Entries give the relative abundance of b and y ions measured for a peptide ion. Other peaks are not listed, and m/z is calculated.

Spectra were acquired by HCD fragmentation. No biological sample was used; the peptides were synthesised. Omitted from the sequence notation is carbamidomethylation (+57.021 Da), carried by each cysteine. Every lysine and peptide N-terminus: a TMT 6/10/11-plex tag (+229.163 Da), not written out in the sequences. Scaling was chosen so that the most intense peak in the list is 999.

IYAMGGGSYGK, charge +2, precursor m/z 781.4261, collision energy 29
343.254|939 [b(1)]
376.276|200 [y(1)]
433.297|310 [y(2)]
506.318|599 [b(2)]
577.355|669 [b(3)]
596.361|200 [y(3)]
683.393|150 [y(4)]
708.395|450 [b(4)]
740.414|170 [y(5)]
765.417|180 [b(5)]
797.435|220 [y(6)]
822.438|100 [b(6)]
854.457|769 [y(7)]
879.460|90 [b(7)]
966.492|160 [b(8)]
985.497|539 [y(8)]
1056.535|529 [y(9)]
1129.555|90 [b(9)]
1186.576|70 [b(10)]
1219.598|999 [y(10)]

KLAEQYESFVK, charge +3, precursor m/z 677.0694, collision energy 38
294.218|150 [b(1)(2+)]
350.760|160 [b(2)(2+)]
376.276|699 [y(1)]
386.278|290 [b(3)(2+)]
450.800|619 [b(4)(2+)]
475.344|480 [y(2)]
514.829|999 [b(5)(2+)]
587.428|120 [b(1)]
596.361|390 [b(6)(2+)]
622.413|290 [y(3)]
660.882|549 [b(7)(2+)]
700.512|50 [b(2)]
704.398|340 [b(8)(2+)]
709.445|539 [y(4)]
771.549|50 [b(3)]
777.932|80 [b(9)(2+)]
827.466|50 [b(10)(2+)]
838.487|260 [y(5)]
900.592|110 [b(4)]
1001.551|150 [y(6)]
1028.651|70 [b(5)]
1129.609|50 [y(7)]
1191.714|30 [b(6)]
1258.652|40 [y(8)]
1320.756|30 [b(7)]
1329.689|30 [y(9)]
1407.788|20 [b(8)]
1442.773|20 [y(10)]
1554.857|10 [b(9)]

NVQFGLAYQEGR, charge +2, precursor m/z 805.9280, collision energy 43
175.119|280 [y(1)]
232.140|490 [y(2)]
344.213|999 [b(1)]
361.183|70 [y(3)]
443.282|350 [b(2)]
489.242|60 [y(4)]
571.340|350 [b(3)]
652.305|50 [y(5)]
718.409|90 [b(4)]
723.342|50 [y(6)]
775.430|310 [b(5)]
836.426|20 [y(7)]
888.514|120 [b(6)]
893.448|70 [y(8)]
959.551|80 [b(7)]
1040.516|60 [y(9)]
1168.575|30 [y(10)]
1267.643|30 [y(11)]

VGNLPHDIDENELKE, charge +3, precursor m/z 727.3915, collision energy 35
329.239|40 [b(1)]
386.260|40 [b(2)]
424.253|260 [b(6)(2+)]
481.766|999 [b(7)(2+)]
500.303|410 [b(3)]
505.318|210 [y(2)]
538.309|130 [b(8)(2+)]
595.822|330 [b(9)(2+)]
613.387|819 [b(4)]
618.402|200 [y(3)]
660.343|80 [b(10)(2+)]
710.440|30 [b(5)]
717.365|70 [b(11)(2+)]
735.867|20 [y(10)(2+)]
747.445|100 [y(4)]
781.886|70 [b(12)(2+)]
784.394|30 [y(11)(2+)]
847.499|30 [b(6)]
861.488|110 [y(5)]
962.526|20 [b(7)]
990.531|100 [y(6)]
1105.557|140 [y(7)]
1218.641|60 [y(8)]
1333.668|50 [y(9)]

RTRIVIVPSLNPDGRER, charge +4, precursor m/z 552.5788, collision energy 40
175.119|539 [y(1)]
259.146|999 [y(4)(2+)]
304.162|80 [y(2)]
322.214|50 [b(3)(2+)]
323.557|20 [b(6)(3+)]
356.580|50 [b(7)(3+)]
365.186|120 [y(6)(2+)]
378.756|20 [b(4)(2+)]
422.207|40 [y(7)(2+)]
428.290|70 [b(5)(2+)]
484.832|160 [b(6)(2+)]
487.319|30 [b(2)]
517.284|100 [y(4)]
534.366|270 [b(7)(2+)]
570.791|140 [y(10)(2+)]
582.893|50 [b(8)(2+)]
626.409|230 [b(9)(2+)]
678.399|40 [b(16)(3+)]
682.951|50 [b(10)(2+)]
729.364|30 [y(6)]
739.972|80 [b(11)(2+)]
846.012|30 [b(13)(2+)]

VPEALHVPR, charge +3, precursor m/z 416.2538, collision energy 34
175.119|360 [y(1)]
254.653|999 [y(4)(2+)]
272.172|609 [y(2)]
311.195|140 [y(5)(2+)]
329.239|849 [b(1)]
346.714|70 [y(6)(2+)]
371.240|749 [y(3)]
411.235|40 [y(7)(2+)]
438.761|130 [b(6)(2+)]
459.761|110 [y(8)(2+)]
488.295|50 [b(7)(2+)]
508.299|939 [y(4)]
555.334|669 [b(3)]
621.383|140 [y(5)]
626.371|829 [b(4)]
692.420|60 [y(6)]
739.455|390 [b(5)]
821.463|20 [y(7)]
918.516|20 [y(8)]

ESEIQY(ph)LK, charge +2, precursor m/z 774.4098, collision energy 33
359.213|460 [b(1)]
376.276|999 [y(1)]
446.245|190 [b(2)]
489.360|240 [y(2)]
575.287|549 [b(3)]
688.371|300 [b(4)]
732.389|210 [y(3)]
816.430|250 [b(5)]
860.448|60 [y(4)]
973.532|260 [y(5)]
1059.460|160 [b(6)]
1102.575|30 [y(6)]
1172.544|200 [b(7)]
1189.607|280 [y(7)]

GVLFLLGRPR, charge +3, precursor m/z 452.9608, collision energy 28
175.119|240 [y(1)]
243.151|100 [y(4)(2+)]
272.172|240 [y(2)]
299.693|400 [y(5)(2+)]
356.235|260 [y(6)(2+)]
386.260|200 [b(2)]
428.273|40 [y(3)]
429.769|100 [y(7)(2+)]
485.294|679 [y(4)]
486.311|200 [y(8)(2+)]
499.344|849 [b(3)]
535.845|40 [y(9)(2+)]
543.355|280 [b(8)(2+)]
591.882|180 [b(9)(2+)]
598.378|420 [y(5)]
646.413|999 [b(4)]
711.462|100 [y(6)]
759.497|490 [b(5)]

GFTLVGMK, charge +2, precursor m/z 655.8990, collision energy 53
287.192|939 [b(1)]
376.276|310 [y(1)]
434.260|839 [b(2)]
507.316|579 [y(2)]
535.308|999 [b(3)]
564.338|190 [y(3)]
648.392|260 [b(4)]
663.406|60 [y(4)]
747.460|50 [b(5)]
804.482|30 [b(6)]

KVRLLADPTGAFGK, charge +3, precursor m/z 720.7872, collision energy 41
294.218|20 [b(1)(2+)]
343.752|20 [b(2)(2+)]
376.276|400 [y(1)]
421.802|80 [b(3)(2+)]
433.297|270 [y(2)]
478.344|20 [b(4)(2+)]
534.887|40 [b(5)(2+)]
570.405|90 [b(6)(2+)]
580.366|140 [y(3)]
587.428|50 [b(1)]
627.919|999 [b(7)(2+)]
651.403|70 [y(4)]
708.424|120 [y(5)]
787.467|20 [y(13)(2+)]
790.998|20 [b(11)(2+)]
809.472|70 [y(6)]
906.525|340 [y(7)]
1254.830|70 [b(7)]

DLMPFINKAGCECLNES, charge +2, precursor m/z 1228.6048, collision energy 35
345.197|729 [b(1)]
458.281|779 [b(2)]
589.322|999 [b(3)]
686.374|40 [b(4)]
709.418|170 [b(8)(2+)]
744.936|160 [b(9)(2+)]
773.447|40 [b(10)(2+)]
833.443|170 [b(5)]
853.462|50 [b(11)(2+)]
917.983|190 [b(12)(2+)]
946.527|130 [b(6)]
997.999|240 [b(13)(2+)]
1054.541|160 [b(14)(2+)]
1060.570|80 [b(7)]
1111.562|220 [b(15)(2+)]
1176.083|220 [b(16)(2+)]
1396.640|60 [y(10)]
1510.683|140 [y(11)]
1867.888|120 [y(14)]

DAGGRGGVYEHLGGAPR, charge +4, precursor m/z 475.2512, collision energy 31
175.119|30 [y(1)]
272.172|20 [y(2)]
285.672|20 [y(6)(2+)]
343.693|20 [b(5)(2+)]
345.197|50 [b(1)]
354.201|60 [y(7)(2+)]
400.230|70 [y(4)]
443.556|370 [b(11)(3+)]
450.248|60 [b(8)(2+)]
457.252|719 [y(5)]
481.251|30 [b(12)(3+)]
500.254|40 [y(9)(2+)]
518.603|40 [y(16)(3+)]
519.265|40 [b(14)(3+)]
531.780|150 [b(9)(2+)]
542.944|20 [b(15)(3+)]
570.336|300 [y(6)]
596.301|999 [b(10)(2+)]
606.810|10 [y(12)(2+)]
664.831|310 [b(11)(2+)]
707.395|20 [y(7)]
1191.596|20 [b(10)]